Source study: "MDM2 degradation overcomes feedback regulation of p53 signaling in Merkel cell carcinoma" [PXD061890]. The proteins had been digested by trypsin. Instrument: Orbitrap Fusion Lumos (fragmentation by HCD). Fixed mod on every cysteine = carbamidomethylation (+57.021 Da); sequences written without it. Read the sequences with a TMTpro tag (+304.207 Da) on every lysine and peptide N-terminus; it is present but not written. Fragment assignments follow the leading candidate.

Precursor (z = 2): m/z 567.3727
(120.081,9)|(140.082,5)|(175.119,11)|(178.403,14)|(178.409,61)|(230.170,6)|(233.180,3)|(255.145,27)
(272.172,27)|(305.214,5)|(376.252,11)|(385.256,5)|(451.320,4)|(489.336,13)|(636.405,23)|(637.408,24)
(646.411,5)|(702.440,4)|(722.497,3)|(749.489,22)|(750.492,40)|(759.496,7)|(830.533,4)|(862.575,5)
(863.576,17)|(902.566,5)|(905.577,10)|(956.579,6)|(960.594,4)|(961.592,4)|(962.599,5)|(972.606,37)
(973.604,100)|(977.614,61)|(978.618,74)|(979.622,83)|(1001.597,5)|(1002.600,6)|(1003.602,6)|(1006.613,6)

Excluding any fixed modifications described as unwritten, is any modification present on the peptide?
No.

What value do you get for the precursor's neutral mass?
1132.731 Da, the result of (m/z minus 1.00728) times 2.

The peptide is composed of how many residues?
Length: 7 residues.

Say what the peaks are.
255.15 [y_2-17], 272.17 [y_2], 636.41 [b_3], 749.49 [b_4], 489.34 [b_2], 175.12 [y_1], 376.25 [b_1], 120.08 [Imm-F], 862.58 [b_5], 385.26 [y_3], 305.21 [whole tag]

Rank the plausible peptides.
* ALFLIPR (very strong, 98%)

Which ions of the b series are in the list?
b1, b2, b3, b4 and b5.

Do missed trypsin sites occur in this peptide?
Count: 0.

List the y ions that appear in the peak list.
y1, y2 and y3.

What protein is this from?
TRAF2 and NCK-interacting protein kinase (TNIK, Q9UKE5), residues 241 to 247; it is shared, with other genes numbering 2.